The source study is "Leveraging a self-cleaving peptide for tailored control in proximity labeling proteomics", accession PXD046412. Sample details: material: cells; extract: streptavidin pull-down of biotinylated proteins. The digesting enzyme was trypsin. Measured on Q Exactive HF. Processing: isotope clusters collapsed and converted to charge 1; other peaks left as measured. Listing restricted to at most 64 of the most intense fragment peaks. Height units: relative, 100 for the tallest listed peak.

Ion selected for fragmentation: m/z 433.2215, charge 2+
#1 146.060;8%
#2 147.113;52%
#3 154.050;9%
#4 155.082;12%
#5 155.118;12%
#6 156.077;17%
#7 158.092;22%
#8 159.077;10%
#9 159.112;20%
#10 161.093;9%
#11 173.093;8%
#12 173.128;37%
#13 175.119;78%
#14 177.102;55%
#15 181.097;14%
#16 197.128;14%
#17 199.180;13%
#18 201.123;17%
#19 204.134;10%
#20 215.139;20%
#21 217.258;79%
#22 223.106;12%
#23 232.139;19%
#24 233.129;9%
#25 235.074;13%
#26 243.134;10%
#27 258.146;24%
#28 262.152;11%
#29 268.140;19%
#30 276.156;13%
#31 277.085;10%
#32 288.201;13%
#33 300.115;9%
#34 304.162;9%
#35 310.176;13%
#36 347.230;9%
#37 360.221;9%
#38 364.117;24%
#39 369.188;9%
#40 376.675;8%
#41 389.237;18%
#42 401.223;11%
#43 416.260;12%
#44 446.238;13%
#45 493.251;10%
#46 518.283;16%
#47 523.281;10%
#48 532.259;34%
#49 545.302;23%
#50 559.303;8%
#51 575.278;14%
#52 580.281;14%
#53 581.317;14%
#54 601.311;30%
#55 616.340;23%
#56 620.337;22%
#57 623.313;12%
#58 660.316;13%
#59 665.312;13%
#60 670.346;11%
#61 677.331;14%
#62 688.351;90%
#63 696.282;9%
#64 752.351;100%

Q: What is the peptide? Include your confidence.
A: LSM[Oxidation]EIEK
Confidence: 99%

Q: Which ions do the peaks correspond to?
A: [(147.11, "y1"), (173.13, "a2"), (201.12, "b2"), (258.15, "y2-H2O"), (276.16, "y2"), (364.12, "SM[Oxidation]E internal"), (376.68, "y6++"), (389.24, "y3"), (401.22, "prec-CH4SO++"), (518.28, "y4"), (665.31, "y5"), (688.35, "y6-CH4SO"), (752.35, "y6")]

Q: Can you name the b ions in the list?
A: b2.

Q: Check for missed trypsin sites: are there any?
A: There are none.

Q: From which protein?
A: Merlin (NF2, P35240), residues 517 to 523.